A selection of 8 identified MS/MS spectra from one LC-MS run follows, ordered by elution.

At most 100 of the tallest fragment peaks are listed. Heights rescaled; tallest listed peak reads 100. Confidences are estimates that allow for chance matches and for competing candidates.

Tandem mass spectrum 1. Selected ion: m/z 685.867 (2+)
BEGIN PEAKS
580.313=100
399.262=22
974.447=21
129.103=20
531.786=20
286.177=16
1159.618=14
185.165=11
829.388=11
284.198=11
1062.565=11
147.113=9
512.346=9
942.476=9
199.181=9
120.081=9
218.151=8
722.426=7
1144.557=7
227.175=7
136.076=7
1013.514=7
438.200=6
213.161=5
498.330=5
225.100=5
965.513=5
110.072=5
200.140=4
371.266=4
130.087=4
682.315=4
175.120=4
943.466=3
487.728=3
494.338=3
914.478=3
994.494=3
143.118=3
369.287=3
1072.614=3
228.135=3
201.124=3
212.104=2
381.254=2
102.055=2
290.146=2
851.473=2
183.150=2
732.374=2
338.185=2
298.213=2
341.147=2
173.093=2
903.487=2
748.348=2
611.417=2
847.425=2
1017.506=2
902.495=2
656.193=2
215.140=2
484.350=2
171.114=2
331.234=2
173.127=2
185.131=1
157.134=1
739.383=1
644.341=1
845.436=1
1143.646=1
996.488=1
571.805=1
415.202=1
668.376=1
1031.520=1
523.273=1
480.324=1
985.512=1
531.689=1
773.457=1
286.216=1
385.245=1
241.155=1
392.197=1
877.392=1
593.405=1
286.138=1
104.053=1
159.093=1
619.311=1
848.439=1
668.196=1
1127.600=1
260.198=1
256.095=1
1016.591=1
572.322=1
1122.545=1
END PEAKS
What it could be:
1. IIGLPEELTDDR: probable, 90%
Calculated mass: 1369.7089 Da
Matched intensity: 14%
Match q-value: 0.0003
Source protein: RNase L inhibitor (MMP0382, Q6M089)
Peaks accounted for: {"974.447": "y8", "284.198": "b3", "199.181": "a2", "1144.557": "y10", "227.175": "b2", "175.120": "y1", "487.728": "y8(2+)", "494.338": "b5", "102.055": "immonium E", "290.146": "y2", "748.348": "y6", "877.392": "y7", "619.311": "y5"}

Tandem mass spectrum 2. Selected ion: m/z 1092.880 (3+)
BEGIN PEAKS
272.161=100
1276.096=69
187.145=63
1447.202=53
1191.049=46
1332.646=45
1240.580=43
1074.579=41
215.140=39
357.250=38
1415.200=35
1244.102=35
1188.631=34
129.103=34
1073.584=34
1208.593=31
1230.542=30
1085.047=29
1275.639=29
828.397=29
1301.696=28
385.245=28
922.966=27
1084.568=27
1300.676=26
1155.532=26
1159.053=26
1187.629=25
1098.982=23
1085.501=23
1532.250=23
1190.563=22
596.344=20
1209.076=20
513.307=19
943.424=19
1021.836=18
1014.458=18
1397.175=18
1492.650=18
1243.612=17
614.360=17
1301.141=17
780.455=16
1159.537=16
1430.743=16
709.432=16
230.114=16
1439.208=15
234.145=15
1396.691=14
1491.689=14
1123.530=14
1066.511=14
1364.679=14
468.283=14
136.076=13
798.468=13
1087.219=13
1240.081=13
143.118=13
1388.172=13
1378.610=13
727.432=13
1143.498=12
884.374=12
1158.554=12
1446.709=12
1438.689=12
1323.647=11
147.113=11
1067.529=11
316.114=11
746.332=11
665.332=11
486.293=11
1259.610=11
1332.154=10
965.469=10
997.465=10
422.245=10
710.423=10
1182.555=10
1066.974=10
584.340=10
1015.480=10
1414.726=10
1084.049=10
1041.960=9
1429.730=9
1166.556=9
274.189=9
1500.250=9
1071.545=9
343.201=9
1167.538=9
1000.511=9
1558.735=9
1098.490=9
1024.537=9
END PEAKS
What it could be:
1. TLGITQLAVAINKM(ox)DTVNFSEADYNEM(ox)KK: confident, 99%
Calculated mass: 3275.6054 Da
Matched intensity: 38%
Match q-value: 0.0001
Source protein: Elongation factor 1-alpha (tuf, Q6LXI1)
Peaks accounted for: {"272.161": "b3", "187.145": "a2", "215.140": "b2", "357.250": "a4", "129.103": "y1-18", "1230.542": "y10", "828.397": "y6", "385.245": "b4", "1159.053": "y20-64(2+) isotope", "1098.982": "y18(2+) isotope", "1190.563": "y20(2+)", "596.344": "b6-18", "943.424": "y7", "1014.458": "y8", "614.360": "b6", "780.455": "b8-18", "709.432": "b7-18", "468.283": "b5-18", "136.076": "immonium Y", "798.468": "b8", "1087.219": "p-17(3+)", "1240.081": "y21(2+)", "727.432": "b7", "1143.498": "y9", "1158.554": "y20-64(2+)", "1446.709": "y25(2+)", "1323.647": "y23-17(2+)", "147.113": "y1", "316.114": "int(EAD)", "746.332": "y12(2+)", "665.332": "y5", "486.293": "b5", "1332.154": "y23(2+)", "422.245": "y3", "1071.545": "p-64(3+)", "343.201": "int(ITQ)", "1098.490": "y18(2+)"}

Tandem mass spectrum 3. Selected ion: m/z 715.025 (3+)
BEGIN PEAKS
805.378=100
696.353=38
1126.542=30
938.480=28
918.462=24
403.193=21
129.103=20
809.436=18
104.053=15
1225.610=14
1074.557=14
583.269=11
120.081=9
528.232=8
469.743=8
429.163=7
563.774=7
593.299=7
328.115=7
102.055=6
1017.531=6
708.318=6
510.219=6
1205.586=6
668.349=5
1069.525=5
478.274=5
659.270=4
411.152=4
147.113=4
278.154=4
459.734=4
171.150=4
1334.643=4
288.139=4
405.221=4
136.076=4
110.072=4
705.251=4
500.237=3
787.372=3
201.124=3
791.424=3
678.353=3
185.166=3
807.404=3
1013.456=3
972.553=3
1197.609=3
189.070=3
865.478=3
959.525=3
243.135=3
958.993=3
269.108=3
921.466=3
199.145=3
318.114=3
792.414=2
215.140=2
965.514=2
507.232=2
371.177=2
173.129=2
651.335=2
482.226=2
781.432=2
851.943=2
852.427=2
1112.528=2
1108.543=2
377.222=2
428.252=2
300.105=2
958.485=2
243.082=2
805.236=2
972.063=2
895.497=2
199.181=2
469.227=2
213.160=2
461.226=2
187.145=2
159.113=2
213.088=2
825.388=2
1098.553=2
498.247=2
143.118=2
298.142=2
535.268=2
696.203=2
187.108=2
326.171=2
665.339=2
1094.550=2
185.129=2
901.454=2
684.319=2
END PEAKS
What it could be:
1. MHSLNLIEMGVIPDDTVMK: confident, 99%
Calculated mass: 2142.0523 Da
Matched intensity: 81%
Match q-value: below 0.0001
Source protein: Ribonuclease J (rnj, Q6M173)
Peaks accounted for: {"805.378": "y7", "696.353": "b6", "1126.542": "b10", "938.480": "b8", "918.462": "y8", "403.193": "y7(2+)", "129.103": "y1-18", "809.436": "b7", "104.053": "immonium M", "1225.610": "b11", "1074.557": "y10", "583.269": "b5", "528.232": "int(PDDTV)", "469.743": "b8(2+)", "429.163": "int(PDDT)", "563.774": "b10(2+)", "593.299": "y5", "328.115": "int(PDD)", "102.055": "immonium E", "1017.531": "y9", "708.318": "y6", "1205.586": "y11", "1069.525": "b9", "478.274": "y4", "659.270": "int(PDDTVM)", "147.113": "y1", "278.154": "y2", "459.734": "y8(2+)", "1334.643": "y12", "288.139": "int(MGV)", "405.221": "b7(2+)", "110.072": "immonium H", "787.372": "y7-18", "201.124": "int(SL)", "791.424": "b7-18", "185.166": "int(VI-28)", "1197.609": "a11", "189.070": "int(MG)", "243.135": "int(IE)", "269.108": "b2", "318.114": "int(EMG)", "792.414": "b7-17", "215.140": "int(IE-28)", "173.129": "int(SL-28)", "1108.543": "b10-18", "377.222": "y3", "428.252": "int(SLNL)", "300.105": "int(EMG-18)", "469.227": "b4", "213.160": "int(VI)", "461.226": "b8-17(2+)", "213.088": "int(PD)", "1098.553": "a10", "535.268": "b9(2+)", "326.171": "int(IPD)"}

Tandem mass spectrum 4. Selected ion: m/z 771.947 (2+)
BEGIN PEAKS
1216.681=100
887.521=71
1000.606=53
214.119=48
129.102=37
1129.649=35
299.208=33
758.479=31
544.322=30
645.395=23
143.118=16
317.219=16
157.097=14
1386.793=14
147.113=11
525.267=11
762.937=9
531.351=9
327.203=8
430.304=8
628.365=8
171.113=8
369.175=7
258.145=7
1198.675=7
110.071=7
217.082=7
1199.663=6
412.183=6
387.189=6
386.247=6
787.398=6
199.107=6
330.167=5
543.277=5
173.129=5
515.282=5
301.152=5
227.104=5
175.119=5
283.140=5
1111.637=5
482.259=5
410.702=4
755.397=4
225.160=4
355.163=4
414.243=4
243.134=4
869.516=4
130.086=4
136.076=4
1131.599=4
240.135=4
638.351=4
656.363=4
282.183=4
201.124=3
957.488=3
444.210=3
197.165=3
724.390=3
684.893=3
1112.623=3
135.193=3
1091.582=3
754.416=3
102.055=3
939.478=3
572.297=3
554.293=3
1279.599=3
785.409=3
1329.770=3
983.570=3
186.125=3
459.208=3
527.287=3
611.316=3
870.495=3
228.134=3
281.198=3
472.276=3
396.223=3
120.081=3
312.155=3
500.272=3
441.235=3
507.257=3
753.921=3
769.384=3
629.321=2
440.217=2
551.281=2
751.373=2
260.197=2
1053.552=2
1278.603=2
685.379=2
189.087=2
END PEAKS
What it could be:
1. GVGLSEIELNTLGIK: confident, 99%
Calculated mass: 1541.8665 Da
Matched intensity: 77%
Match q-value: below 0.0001
Source protein: Archaeal glutamate synthase [NADPH] (gltB, Q6M137)
Peaks accounted for: {"1216.681": "y11", "887.521": "y8", "1000.606": "y9", "214.119": "b3", "129.102": "a2", "1129.649": "y10", "299.208": "y3-18", "758.479": "y7", "645.395": "y6", "143.118": "int(GL-28)", "317.219": "y3", "157.097": "b2", "1386.793": "y13", "147.113": "y1", "525.267": "b6-18", "762.937": "p-18(2+)", "531.351": "y5", "327.203": "b4", "430.304": "y4", "628.365": "y6-17", "171.113": "int(GL)", "258.145": "int(GLS)", "1198.675": "y11-18", "217.082": "int(SE)", "1199.663": "y11-17", "387.189": "int(GLSE)", "330.167": "int(LSE)", "543.277": "b6", "173.129": "int(LS-28)", "515.282": "a6", "1111.637": "y10-18", "243.134": "int(EI)", "869.516": "y8-18", "130.086": "y1-17", "240.135": "int(GLS-18)", "638.351": "b7-18", "656.363": "b7", "201.124": "int(LS)", "684.893": "y13-18(2+)", "1112.623": "y10-17", "102.055": "immonium E", "785.409": "b8", "1329.770": "y12", "186.125": "a3", "459.208": "int(SEIE)", "870.495": "y8-17", "228.134": "int(LN)", "396.223": "b5-18", "312.155": "int(LSE-18)", "260.197": "y2", "685.379": "y13-17(2+)", "189.087": "int(SE-28)"}

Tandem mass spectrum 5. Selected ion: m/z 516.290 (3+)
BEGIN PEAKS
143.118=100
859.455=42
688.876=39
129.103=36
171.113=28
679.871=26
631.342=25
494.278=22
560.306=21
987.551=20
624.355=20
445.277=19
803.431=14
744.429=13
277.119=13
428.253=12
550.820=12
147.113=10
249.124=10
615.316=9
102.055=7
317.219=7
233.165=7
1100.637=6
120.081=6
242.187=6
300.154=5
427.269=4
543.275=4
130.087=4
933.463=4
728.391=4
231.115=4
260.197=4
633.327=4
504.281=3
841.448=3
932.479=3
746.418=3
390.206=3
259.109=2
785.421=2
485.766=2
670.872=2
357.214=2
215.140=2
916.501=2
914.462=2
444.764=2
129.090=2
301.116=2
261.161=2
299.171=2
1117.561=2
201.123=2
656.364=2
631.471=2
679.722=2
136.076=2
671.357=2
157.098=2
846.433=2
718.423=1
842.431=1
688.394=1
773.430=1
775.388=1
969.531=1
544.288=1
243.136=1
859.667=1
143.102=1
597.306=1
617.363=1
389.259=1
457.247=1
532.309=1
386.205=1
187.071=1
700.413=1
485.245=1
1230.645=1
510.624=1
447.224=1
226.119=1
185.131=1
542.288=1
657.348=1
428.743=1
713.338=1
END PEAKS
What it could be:
1. GLEFLKDLADQGLK: confident, 99%
Calculated mass: 1545.8403 Da
Matched intensity: 87%
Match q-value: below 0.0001
Source protein: Phosphomevalonate dehydratase large subunit (MMP1663, Q6LWP6)
Peaks accounted for: {"143.118": "a2", "859.455": "y8", "688.876": "y12(2+)", "129.103": "y1-18", "171.113": "b2", "679.871": "y12-18(2+)", "631.342": "y6", "494.278": "b9(2+)", "560.306": "b5", "987.551": "b9", "624.355": "y11(2+)", "445.277": "y4", "803.431": "b7", "744.429": "y7", "277.119": "int(EF)", "428.253": "y4-17", "550.820": "y10(2+)", "147.113": "y1", "249.124": "int(EF-28)", "102.055": "immonium E", "317.219": "y3", "233.165": "int(FL-28)", "1100.637": "y10", "120.081": "immonium F", "242.187": "y2-18", "300.154": "b3", "427.269": "y4-18", "543.275": "y5-17", "130.087": "y1-17", "260.197": "y2", "504.281": "int(FLKD)", "841.448": "y8-18", "390.206": "int(LEF)", "259.109": "int(EF-18)", "785.421": "b7-18", "485.766": "b9-17(2+)", "357.214": "int(LKD)", "215.140": "int(LE-28)", "301.116": "int(DQG)", "261.161": "int(FL)", "299.171": "int(QGL)", "842.431": "y8-17", "243.136": "int(LE)", "187.071": "int(AD)", "1230.645": "b11", "447.224": "b4"}

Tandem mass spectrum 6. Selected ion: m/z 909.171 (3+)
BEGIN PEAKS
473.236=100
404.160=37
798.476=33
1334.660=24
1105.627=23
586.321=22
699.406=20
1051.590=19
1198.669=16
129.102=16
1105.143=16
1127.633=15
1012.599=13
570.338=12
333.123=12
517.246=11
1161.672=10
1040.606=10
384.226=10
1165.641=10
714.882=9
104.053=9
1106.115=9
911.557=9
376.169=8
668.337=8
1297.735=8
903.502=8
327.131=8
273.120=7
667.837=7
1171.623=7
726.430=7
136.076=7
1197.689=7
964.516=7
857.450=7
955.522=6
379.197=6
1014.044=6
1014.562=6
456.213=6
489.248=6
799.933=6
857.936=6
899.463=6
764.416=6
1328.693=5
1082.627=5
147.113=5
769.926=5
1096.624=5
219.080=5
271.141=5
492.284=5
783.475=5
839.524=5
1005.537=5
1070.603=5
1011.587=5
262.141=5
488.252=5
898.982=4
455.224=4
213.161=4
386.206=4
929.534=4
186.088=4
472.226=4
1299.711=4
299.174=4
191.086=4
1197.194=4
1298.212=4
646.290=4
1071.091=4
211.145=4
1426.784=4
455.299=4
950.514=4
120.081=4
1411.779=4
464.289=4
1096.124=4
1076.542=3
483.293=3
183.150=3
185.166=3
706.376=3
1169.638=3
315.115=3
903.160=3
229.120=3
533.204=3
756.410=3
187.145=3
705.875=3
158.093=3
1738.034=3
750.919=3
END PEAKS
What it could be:
1. MSNAIEGLNKLKEVADTIVIIPNDK: confident, 99%
Calculated mass: 2724.4732 Da
Matched intensity: 65%
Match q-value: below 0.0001
Source protein: Cell division protein FtsZ (ftsZ, Q6LXB6)
Peaks accounted for: {"473.236": "y4", "404.160": "b4", "798.476": "y7", "586.321": "y5", "699.406": "y6", "1198.669": "y11", "129.102": "y1-18", "1127.633": "y10", "1012.599": "y9", "333.123": "b3", "517.246": "b5", "1161.672": "y21(2+)", "1040.606": "y19(2+)", "714.882": "b13(2+)", "104.053": "immonium M", "911.557": "y8", "376.169": "a4", "1297.735": "y12", "903.502": "p-18(3+) isotope", "327.131": "int(PND)", "273.120": "int(SNA)", "1171.623": "b11", "1197.689": "y22(2+) isotope", "964.516": "b18(2+)", "857.450": "b16(2+)", "1014.044": "b19(2+)", "456.213": "y4-17", "489.248": "a5", "799.933": "b15(2+)", "899.463": "b17-17(2+)", "764.416": "b14(2+)", "147.113": "y1", "1096.624": "y20-17(2+)", "219.080": "b2", "1005.537": "b19-17(2+)", "262.141": "y2", "455.224": "y4-18", "213.161": "int(IV)", "386.206": "int(SNAI)", "186.088": "int(NA)", "1299.711": "b12", "299.174": "int(NAI)", "191.086": "a2", "1197.194": "y22(2+)", "646.290": "b6", "211.145": "int(IP)", "1426.784": "y13", "1096.124": "y20-18(2+)", "183.150": "int(IP-28)", "185.166": "int(IV-28)", "706.376": "b13-18(2+) isotope", "315.115": "b3-18", "903.160": "p-18(3+)", "229.120": "int(EV)", "705.875": "b13-18(2+)", "158.093": "int(NA-28)"}

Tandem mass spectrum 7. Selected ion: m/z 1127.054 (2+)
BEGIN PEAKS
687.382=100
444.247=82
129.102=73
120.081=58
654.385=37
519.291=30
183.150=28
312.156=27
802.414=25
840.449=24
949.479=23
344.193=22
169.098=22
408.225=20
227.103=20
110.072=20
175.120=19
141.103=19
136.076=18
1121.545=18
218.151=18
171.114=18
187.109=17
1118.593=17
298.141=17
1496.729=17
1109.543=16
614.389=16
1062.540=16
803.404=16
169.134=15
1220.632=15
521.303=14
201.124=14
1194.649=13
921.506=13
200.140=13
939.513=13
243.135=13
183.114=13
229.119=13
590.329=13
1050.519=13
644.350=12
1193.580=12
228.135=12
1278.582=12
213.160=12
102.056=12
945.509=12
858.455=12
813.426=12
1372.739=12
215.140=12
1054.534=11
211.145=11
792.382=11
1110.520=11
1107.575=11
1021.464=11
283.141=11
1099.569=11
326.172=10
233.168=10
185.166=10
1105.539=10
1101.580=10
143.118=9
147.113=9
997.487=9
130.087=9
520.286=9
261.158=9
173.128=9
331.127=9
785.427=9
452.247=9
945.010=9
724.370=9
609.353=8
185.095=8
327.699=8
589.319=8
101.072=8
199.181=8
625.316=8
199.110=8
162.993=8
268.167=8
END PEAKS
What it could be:
1. ISAGDVDVEM(ox)AVEGTELIFNK: probable, 90%
Calculated mass: 2252.0882 Da
Matched intensity: 18%
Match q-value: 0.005
Source protein: NYN domain-containing protein (MMP1050, Q6LYE1)
Peaks accounted for: {"129.102": "y1-18", "120.081": "immonium F", "408.225": "y3", "1496.729": "y13", "521.303": "y4", "201.124": "b2", "921.506": "y8", "183.114": "b2-18", "102.056": "immonium E", "147.113": "y1", "130.087": "y1-17", "261.158": "y2", "173.128": "a2"}

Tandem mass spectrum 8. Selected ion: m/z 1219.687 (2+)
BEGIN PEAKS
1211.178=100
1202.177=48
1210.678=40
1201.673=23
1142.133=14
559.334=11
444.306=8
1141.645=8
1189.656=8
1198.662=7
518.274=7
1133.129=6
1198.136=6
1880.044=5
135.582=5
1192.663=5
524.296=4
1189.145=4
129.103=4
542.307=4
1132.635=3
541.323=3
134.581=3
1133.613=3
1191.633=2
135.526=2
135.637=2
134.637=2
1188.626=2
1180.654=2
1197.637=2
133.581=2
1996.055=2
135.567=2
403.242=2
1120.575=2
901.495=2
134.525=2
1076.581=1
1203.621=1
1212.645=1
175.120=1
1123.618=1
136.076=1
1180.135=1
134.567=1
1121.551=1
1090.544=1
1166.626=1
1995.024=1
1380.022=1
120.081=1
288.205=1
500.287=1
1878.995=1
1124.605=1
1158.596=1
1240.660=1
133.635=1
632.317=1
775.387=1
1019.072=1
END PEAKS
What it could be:
1. VFRDNVGIPIEVAIAAVDDRLR: probable, 90%
Calculated mass: 2437.3441 Da
Matched intensity: 51%
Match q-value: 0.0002
Source protein: Archaeal glutamate synthase [NADPH] (gltB, Q6M137)
Peaks accounted for: {"1211.178": "p-17(2+)", "1210.678": "p-18(2+)", "559.334": "y4", "444.306": "y3", "518.274": "b4", "1133.129": "b21(2+) isotope", "1880.044": "b18", "542.307": "y4-17", "1132.635": "b21(2+)", "541.323": "y4-18", "403.242": "b3", "901.495": "b8", "175.120": "y1", "1123.618": "b21-18(2+)", "120.081": "immonium F", "288.205": "y2", "1240.660": "b11", "632.317": "b5"}

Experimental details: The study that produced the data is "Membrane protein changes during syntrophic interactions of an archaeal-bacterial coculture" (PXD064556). Organisms in this study: Nitratidesulfovibrio vulgaris str. Hildenborough and Methanococcus maripaludis S2. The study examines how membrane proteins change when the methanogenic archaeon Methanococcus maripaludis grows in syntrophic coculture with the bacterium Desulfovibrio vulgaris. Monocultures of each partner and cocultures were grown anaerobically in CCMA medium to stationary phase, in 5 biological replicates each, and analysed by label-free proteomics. Experimental condition: treatment: monoculture; material: whole cells; medium: CCMA medium, anaerobic, 37 °C; time: stationary phase. Digestion enzyme: trypsin. Instrument: Orbitrap Exploris 480; fragmentation: HCD.